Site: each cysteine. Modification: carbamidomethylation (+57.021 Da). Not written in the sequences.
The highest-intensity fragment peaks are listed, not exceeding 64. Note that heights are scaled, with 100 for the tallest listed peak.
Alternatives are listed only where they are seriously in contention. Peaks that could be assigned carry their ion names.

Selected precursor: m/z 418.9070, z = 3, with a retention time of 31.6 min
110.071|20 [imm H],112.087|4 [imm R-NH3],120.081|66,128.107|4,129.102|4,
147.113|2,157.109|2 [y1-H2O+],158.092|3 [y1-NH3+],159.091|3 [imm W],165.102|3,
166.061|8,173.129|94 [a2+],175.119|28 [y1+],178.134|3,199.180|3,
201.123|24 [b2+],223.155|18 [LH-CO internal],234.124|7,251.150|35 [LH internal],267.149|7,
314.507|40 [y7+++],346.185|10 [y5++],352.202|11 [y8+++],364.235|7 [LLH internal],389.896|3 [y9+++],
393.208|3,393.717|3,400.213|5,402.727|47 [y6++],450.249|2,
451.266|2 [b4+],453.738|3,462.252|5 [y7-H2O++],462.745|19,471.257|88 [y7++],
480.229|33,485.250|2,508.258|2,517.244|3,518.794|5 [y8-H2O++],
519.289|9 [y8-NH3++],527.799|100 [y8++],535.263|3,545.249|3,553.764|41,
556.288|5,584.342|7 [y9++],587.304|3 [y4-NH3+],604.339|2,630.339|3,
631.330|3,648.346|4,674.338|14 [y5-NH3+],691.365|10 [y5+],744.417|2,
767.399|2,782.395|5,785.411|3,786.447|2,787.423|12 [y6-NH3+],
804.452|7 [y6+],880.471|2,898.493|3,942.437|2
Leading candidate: SLLHLSSWRR (prob. 0.99)
Calculated monoisotopic mass: 1253.6993 Da
Share of listed intensity explained: 70%
Backbone bonds with an ion: 6 of 9

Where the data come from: Experimental condition: run type: standard. Fragment ions were generated by HCD. Material: synthetic peptides.